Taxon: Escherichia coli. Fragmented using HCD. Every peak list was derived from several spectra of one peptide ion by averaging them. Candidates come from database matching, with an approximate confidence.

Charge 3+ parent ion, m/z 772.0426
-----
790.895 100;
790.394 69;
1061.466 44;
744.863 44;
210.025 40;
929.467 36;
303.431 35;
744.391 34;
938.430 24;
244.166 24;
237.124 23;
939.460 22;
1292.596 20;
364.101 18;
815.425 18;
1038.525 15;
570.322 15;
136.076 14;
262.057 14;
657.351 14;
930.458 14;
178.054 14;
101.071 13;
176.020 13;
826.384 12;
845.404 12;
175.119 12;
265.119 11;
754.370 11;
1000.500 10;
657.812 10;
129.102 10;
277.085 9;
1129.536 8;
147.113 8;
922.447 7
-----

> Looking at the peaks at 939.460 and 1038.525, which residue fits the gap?
Gap 99.065: valine (V), residue mass 99.068.

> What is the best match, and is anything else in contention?
  TYQPHQAIVM(ox)EANASSPTGAPK - 99%

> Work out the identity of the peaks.
m/z 744.863: y15²⁺
m/z 929.467: y10
m/z 744.391: y8
m/z 244.166: y2
m/z 237.124: a2
m/z 939.460: b8
m/z 815.425: y9
m/z 1038.525: b9
m/z 570.322: y6
m/z 136.076: immonium Y
m/z 657.351: y7
m/z 930.458: y10 isotope
m/z 101.071: immonium Q
m/z 826.384: b7
m/z 265.119: b2
m/z 1000.500: y11
m/z 657.812: b11²⁺
m/z 129.102: y1-H2O
m/z 277.085: internal-M(ox)E
m/z 1129.536: y12
m/z 147.113: y1
m/z 922.447: b8-NH3

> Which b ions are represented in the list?
b2, b7, b8, b9 and b11.

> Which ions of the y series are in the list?
y1, y2, y6, y7, y8, y9, y10, y11, y12 and y15.

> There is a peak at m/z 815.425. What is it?
m/z 815.425 is due to y9, that is, the last 9 residues (ASSPTGAPK), charge 1+.